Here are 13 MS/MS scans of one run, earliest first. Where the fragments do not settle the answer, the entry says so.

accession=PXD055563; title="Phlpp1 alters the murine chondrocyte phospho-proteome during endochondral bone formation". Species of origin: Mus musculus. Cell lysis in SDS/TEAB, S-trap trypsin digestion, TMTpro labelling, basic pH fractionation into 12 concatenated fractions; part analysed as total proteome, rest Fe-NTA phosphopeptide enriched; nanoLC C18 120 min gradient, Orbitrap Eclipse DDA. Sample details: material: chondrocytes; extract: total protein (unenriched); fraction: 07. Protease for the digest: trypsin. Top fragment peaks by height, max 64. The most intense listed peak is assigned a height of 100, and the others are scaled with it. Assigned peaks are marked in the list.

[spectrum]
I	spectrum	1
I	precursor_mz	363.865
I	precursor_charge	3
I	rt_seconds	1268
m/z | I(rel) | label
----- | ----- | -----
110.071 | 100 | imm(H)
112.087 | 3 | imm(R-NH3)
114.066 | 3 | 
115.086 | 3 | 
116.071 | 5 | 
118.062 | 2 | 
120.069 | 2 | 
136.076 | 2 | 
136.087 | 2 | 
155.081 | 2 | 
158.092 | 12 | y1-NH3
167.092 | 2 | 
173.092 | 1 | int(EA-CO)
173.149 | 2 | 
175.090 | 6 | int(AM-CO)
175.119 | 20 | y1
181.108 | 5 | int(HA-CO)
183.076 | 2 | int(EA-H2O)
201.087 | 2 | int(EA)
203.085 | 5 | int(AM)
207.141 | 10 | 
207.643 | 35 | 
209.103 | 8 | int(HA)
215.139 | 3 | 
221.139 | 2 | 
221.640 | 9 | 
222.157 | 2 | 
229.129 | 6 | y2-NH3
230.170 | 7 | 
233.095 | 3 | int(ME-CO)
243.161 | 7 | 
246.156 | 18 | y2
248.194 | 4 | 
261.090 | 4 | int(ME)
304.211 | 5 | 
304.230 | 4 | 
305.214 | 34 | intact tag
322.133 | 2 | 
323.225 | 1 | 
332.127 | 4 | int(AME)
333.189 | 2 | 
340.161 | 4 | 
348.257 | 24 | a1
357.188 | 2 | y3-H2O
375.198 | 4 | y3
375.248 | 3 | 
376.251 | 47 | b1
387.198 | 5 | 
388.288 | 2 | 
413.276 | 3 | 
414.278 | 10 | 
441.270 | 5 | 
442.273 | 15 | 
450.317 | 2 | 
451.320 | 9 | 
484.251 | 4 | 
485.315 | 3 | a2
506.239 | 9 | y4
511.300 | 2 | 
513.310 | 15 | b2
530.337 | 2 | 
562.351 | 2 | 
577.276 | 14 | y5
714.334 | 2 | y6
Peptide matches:
- (+304.21)-AHAMEAR, probability 95%
Matched intensity: 65%

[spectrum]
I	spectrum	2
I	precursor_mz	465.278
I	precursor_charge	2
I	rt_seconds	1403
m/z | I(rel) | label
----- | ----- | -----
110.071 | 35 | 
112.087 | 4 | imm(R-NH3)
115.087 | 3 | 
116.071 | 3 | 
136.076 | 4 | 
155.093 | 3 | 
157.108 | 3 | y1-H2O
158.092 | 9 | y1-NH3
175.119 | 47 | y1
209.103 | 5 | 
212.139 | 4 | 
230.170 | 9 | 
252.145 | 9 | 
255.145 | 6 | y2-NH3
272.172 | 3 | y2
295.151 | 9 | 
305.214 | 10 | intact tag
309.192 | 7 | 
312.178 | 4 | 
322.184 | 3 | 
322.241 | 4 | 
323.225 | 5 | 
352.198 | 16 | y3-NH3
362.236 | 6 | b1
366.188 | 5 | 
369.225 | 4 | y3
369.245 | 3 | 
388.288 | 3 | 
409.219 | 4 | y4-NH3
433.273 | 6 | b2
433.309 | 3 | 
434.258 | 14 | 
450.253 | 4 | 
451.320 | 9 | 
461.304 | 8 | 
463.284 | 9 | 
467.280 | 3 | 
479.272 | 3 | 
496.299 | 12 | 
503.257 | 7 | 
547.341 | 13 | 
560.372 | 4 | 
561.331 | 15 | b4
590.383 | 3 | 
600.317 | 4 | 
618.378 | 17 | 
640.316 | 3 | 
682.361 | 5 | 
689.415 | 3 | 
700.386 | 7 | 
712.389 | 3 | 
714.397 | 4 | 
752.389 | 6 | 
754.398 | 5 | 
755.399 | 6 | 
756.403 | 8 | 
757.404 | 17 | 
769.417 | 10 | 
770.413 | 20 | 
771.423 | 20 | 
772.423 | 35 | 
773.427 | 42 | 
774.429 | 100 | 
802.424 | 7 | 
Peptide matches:
- (+304.21)-GAAGPPR, probability 15%
- (+304.21)-GAAPGPR, probability 15%
The peaks leave doubt about the order of one residue pair.

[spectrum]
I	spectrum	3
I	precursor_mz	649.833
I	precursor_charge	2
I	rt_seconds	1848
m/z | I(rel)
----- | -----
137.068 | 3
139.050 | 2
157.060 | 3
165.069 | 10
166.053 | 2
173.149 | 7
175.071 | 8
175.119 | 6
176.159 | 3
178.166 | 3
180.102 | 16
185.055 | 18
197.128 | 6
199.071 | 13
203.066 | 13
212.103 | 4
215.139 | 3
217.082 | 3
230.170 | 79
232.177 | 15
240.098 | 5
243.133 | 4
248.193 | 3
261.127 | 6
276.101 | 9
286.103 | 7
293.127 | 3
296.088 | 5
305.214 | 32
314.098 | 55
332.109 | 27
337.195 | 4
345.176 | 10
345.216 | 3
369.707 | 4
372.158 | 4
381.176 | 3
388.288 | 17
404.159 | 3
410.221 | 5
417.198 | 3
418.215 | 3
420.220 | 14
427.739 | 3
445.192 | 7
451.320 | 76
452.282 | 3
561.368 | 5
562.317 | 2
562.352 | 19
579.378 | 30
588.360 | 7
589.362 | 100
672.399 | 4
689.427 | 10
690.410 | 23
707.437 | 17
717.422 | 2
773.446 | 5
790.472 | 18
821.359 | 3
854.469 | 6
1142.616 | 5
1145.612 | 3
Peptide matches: unassigned

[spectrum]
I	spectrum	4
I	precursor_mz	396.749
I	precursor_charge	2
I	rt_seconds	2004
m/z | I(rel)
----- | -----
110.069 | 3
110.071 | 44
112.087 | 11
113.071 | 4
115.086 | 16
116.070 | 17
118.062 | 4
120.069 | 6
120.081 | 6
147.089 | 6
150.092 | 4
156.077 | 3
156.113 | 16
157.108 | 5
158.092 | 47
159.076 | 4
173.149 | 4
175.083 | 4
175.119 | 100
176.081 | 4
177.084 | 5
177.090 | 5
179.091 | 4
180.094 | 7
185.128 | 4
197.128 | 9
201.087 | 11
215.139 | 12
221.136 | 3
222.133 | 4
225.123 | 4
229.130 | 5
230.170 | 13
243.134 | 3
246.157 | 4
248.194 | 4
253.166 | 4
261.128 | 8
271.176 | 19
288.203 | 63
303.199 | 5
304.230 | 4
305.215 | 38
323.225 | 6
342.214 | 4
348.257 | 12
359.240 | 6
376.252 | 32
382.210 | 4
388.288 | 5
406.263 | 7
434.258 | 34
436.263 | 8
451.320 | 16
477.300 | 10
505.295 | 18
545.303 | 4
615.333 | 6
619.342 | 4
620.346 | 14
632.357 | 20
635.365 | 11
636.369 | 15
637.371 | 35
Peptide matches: no reliable match

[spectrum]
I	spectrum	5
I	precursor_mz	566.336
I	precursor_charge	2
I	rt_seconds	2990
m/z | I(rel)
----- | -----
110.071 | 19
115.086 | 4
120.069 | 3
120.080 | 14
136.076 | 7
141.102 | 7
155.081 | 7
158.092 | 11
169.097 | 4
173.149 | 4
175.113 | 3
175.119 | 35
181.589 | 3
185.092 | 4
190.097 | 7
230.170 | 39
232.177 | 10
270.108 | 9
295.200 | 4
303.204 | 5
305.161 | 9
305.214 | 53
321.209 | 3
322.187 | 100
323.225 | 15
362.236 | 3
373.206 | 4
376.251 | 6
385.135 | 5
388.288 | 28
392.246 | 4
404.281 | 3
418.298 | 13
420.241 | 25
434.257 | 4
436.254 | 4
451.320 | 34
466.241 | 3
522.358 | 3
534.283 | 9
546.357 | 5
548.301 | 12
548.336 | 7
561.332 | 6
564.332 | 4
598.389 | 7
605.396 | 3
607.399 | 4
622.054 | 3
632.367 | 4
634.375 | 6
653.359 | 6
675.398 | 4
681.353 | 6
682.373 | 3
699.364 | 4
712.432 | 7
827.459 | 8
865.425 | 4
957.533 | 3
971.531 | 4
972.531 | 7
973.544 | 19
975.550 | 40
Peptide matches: unidentified

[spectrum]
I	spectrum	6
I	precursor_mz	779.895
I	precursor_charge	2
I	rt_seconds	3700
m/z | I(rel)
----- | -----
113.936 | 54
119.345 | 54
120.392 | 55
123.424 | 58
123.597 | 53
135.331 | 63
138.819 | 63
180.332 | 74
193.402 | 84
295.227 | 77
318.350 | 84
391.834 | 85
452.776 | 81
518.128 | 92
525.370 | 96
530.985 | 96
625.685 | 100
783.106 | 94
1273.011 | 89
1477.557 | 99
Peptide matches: unidentified

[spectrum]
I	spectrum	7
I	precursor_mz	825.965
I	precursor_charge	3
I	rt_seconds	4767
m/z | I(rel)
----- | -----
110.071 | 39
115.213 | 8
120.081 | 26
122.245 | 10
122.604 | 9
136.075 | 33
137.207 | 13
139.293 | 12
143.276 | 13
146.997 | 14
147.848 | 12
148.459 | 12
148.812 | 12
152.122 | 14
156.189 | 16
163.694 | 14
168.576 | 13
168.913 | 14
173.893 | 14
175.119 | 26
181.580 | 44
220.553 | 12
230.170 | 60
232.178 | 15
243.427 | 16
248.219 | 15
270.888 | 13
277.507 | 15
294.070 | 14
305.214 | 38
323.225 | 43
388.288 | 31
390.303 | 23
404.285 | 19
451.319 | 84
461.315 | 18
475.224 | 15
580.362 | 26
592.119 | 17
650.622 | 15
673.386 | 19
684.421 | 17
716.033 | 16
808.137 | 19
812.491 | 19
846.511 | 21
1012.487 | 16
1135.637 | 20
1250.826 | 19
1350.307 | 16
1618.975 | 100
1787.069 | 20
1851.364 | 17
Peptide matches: unknown

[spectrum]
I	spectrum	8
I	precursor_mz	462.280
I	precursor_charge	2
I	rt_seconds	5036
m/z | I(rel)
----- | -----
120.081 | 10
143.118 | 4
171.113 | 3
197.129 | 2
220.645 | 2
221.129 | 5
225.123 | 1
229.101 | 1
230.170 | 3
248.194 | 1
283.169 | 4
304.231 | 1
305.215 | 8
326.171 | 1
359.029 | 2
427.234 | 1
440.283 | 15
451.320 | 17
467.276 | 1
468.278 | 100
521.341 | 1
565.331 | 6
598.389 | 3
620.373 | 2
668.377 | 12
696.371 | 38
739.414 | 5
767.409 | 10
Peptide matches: unidentified

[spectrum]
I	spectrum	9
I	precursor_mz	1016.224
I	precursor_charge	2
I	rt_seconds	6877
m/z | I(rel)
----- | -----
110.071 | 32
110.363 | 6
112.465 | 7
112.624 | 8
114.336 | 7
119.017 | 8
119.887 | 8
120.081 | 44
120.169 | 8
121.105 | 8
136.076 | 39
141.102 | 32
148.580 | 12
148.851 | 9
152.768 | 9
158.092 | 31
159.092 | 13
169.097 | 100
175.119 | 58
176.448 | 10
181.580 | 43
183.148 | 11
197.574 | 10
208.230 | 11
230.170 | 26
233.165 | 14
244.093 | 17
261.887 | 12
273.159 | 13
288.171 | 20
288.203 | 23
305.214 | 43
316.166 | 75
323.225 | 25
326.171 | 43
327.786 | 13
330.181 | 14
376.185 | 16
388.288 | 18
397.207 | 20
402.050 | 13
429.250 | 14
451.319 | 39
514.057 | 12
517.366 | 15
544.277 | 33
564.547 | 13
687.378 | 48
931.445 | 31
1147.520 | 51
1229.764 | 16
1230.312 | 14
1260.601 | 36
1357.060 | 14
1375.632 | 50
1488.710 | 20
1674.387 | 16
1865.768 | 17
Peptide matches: not identified

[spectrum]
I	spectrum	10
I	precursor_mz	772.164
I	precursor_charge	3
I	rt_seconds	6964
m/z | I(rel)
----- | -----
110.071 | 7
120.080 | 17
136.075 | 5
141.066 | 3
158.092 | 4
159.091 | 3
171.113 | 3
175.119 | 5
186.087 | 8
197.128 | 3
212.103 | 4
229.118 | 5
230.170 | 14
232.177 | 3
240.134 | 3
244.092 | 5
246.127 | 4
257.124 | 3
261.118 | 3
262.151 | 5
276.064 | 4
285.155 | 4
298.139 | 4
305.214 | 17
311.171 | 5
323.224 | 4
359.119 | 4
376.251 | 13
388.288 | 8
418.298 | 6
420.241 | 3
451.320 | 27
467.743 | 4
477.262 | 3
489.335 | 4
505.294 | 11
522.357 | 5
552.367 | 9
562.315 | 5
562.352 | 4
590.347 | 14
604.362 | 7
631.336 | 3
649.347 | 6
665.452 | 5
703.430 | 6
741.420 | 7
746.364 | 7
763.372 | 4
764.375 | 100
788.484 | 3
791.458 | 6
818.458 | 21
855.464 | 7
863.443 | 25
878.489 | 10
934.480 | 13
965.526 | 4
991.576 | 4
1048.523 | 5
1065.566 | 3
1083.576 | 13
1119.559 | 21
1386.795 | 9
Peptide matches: unknown
Part of the spectrum fits: (+304.21)-DGIIDFTSGSELLITK(+304.21) [z=3] - 451.320 [y1], 477.262 [b2], 552.367 [y2], 590.347 [b3], 665.452 [y3], 703.430 [b4], 818.458 [b5], 965.526 [b6]

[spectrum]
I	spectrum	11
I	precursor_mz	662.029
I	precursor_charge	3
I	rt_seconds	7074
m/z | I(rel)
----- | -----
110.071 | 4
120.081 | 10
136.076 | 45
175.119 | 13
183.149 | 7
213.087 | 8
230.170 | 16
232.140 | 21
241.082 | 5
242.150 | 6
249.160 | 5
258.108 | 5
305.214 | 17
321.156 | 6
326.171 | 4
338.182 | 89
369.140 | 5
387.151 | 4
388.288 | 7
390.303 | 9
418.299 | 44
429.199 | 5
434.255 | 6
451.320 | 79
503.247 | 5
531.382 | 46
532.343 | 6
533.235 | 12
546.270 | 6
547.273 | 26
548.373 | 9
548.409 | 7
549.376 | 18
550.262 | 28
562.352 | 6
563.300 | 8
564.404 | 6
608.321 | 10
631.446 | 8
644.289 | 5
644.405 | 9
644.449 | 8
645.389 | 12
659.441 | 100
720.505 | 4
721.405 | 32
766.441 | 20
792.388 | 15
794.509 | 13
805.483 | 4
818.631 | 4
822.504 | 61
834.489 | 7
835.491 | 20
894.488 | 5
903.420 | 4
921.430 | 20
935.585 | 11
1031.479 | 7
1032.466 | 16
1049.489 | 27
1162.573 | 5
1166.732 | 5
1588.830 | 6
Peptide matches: none found

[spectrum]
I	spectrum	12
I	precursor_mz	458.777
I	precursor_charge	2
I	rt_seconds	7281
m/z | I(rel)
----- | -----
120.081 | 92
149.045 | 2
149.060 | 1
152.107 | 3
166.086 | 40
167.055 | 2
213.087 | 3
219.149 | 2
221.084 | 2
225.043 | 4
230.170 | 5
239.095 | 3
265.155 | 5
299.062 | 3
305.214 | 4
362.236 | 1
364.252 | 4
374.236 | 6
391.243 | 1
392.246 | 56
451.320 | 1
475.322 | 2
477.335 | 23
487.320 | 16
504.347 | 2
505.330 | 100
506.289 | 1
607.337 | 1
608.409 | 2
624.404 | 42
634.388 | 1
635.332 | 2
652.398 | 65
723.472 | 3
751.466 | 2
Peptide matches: none found

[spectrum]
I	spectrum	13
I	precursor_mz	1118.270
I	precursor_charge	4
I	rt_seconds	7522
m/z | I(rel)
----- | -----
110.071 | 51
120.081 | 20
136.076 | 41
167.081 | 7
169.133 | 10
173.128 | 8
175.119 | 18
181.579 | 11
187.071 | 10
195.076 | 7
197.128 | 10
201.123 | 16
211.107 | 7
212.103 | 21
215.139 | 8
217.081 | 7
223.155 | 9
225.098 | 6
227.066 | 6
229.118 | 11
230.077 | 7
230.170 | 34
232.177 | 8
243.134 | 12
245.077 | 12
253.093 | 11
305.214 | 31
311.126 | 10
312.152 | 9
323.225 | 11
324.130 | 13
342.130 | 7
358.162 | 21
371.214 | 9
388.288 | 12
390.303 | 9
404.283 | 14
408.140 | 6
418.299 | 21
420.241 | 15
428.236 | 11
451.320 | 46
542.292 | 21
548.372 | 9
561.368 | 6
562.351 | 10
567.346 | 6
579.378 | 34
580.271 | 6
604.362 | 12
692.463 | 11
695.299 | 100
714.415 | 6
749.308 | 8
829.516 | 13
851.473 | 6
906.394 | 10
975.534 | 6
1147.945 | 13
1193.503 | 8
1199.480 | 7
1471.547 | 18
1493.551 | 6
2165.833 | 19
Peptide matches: none found